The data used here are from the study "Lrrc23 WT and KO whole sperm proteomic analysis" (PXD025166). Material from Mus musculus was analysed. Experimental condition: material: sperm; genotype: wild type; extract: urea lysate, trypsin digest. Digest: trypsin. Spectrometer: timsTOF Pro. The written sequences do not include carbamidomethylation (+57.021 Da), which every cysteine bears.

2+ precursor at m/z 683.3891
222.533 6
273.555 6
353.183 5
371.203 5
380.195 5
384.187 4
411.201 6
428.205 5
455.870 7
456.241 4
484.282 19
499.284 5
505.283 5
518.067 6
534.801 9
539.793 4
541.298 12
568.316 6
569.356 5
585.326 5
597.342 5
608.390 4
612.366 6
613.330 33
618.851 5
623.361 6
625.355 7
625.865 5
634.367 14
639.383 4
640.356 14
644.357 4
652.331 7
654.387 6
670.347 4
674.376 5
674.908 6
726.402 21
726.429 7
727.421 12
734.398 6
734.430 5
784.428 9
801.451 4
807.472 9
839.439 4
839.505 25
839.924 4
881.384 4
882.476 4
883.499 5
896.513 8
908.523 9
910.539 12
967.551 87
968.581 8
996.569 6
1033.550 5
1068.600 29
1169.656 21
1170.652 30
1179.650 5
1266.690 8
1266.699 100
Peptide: VPTTGAIIEIHSK
Probability correct: 0.99
Modified residues: none; Formula: C61H104N16O19; Theoretical neutral mass: 1364.7664 Da; Precursor mass error: -2.0 ppm; Explained intensity: 63%; Bond coverage: 10 of 12; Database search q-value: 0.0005; Protein's organism: Mus musculus; Precursor neutral mass: 1364.764 Da; Peptide ends: one end was not made by the enzyme; Order taken from the database: H11-K13
Assignments:
  1266.699 y(12)
  967.551 y(9)
  613.330 y(5)
  1170.652 y(11) 13C
  1068.600 y(10)
  839.505 y(7)
  726.402 y(6)
  1169.656 y(11)
  484.282 y(4)
  640.356 b(7)
  541.298 int. PTTGAI
  910.539 y(8)
  534.801 y(10)^2
  625.355 y(12)-17^2
  612.366 a(7)
  585.326 y(11)^2
  674.376 prec-18^2
  371.203 y(3)
  882.476 b(9)
  456.241 b(5)